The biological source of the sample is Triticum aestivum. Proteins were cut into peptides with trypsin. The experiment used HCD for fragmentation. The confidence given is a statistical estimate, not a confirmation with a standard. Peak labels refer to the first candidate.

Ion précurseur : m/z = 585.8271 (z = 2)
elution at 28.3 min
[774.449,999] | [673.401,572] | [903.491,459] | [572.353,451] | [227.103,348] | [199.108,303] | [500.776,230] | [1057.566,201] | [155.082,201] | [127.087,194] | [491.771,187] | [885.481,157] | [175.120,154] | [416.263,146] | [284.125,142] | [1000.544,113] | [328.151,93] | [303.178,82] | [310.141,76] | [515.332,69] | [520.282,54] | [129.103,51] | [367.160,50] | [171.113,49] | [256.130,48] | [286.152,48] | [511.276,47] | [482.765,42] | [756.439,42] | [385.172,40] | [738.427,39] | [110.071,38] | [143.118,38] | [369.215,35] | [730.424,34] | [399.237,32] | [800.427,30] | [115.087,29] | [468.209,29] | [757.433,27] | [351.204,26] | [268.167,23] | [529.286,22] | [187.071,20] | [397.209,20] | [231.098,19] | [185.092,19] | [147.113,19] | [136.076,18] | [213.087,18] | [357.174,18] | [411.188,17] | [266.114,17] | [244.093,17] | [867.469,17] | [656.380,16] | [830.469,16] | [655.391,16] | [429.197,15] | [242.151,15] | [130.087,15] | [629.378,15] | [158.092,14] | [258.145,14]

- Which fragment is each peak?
  175.120 y1 +R, 303.178 y2 +Q, 416.263 y3 +I, 515.332 y4 +V, 572.353 y5 +G, 673.401 y6 +T, 774.449 y7 +T, 903.491 y8 +E, 1000.544 y9 +P, 500.776 y9^2, 1057.566 y10 +G, 529.286 y10^2, 171.113 b2 +LG, 268.167 b3 +P, 397.209 b4 +E, 158.092 y1-17, 286.152 y2-17, 399.237 y3-17, 655.391 y6-18, 656.380 y6-17, 756.439 y7-18, 885.481 y8-18, 491.771 y9-18^2, 520.282 y10-18^2, 143.118 a2, 369.215 a4, 127.087 int. GP-28, 155.082 int. GP, 199.108 int. PE-28, 213.087 int. ET-18, 227.103 int. PE, 231.098 int. ET, 242.151 int. IQ, 258.145 int. TGV, 266.114 int. GPE-18, 284.125 int. GPE, 310.141 int. PET-18, 328.151 int. PET, 385.172 int. GPET, 429.197 int. PETT

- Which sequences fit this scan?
  1. LGPETTGVIQR (0.99)

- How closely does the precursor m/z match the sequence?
  Calculated m/z: 585.8275; error: -0.7 ppm.

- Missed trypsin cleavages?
  No, none.

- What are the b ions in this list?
  b2, b3 and b4.